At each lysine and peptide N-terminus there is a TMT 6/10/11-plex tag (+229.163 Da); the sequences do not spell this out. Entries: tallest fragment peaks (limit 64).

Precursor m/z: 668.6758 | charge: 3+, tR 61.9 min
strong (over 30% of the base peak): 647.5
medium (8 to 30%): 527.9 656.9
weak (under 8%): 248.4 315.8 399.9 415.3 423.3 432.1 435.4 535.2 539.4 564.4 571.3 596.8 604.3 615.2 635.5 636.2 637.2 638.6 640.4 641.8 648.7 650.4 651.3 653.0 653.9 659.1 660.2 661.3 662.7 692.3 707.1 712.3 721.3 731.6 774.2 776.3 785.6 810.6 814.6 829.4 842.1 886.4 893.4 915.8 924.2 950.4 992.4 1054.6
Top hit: M[Oxidation]ASLQSSPQHQELFR
Reliability: 0.99
Elemental formula: C83[13C]4H139N24[15N]O27S
Bonds covered: 5 of 14
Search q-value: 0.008
Specificity: one end was not made by the enzyme
Order not fixed by the main ion series: M1-S3, L4-S6, P8-Q9, Q11-R15
What each peak is:
- y6++, 415.3
- y8++, 527.9
- b3, 535.2
- y9++, 571.3
- b10-H2O++, 647.5
- b10++, 656.9
- parent-H2O+++, 662.7
- y5, 692.3
- y6, 829.4
- b7, 950.4
- y8, 1054.6

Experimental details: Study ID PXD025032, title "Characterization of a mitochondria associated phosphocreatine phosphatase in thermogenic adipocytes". Sample from Mus musculus. For digestion, trypsin was used. Mass spectrometer: Orbitrap Fusion Lumos. Fragmentation method: CID. Low-resolution MS/MS; allow 0.5 m/z on fragment masses.